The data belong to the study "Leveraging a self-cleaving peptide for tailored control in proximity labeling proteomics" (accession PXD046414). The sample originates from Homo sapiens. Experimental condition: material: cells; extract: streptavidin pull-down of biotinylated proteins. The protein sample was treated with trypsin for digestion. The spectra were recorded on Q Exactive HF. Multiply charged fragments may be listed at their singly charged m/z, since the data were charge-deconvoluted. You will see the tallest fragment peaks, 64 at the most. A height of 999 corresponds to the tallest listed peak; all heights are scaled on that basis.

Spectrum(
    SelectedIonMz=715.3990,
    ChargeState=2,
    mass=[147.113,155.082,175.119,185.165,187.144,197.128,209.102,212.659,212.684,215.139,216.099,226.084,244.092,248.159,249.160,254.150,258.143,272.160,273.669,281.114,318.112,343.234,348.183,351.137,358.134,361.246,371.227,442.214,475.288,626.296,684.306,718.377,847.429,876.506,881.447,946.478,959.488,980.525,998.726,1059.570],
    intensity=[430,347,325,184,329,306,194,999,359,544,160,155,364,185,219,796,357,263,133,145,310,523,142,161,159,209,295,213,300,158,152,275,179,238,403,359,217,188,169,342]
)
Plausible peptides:
1. LTGVIVENENITK 99%
Mods: none | Chemical formula: C62H108N16O22 | Calculated mass: 1428.7824 Da | Matched intensity: 55% | Cleavages seen: 10 of 12 | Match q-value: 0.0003 | Protein's organism: Homo sapiens | Neutral mass: 1428.783 Da
Peak assignments: 147.11 y1 +K, 248.16 y2 +T, 361.25 y3 +I, 475.29 y4 +N, 718.38 y6 +NE, 847.43 y7 +E, 946.48 y8 +V, 1059.57 y9 +I, 215.14 b2 +LT, 272.16 b3 +G, 371.23 b4 +V, 343.23 y3-H2O, 197.13 b2-H2O, 254.15 b3-H2O, 187.14 a2, 216.10 int. EN-CO, 226.08 int. EN-H2O, 244.09 int. EN, 258.14 int. TGV, 358.13 int. NEN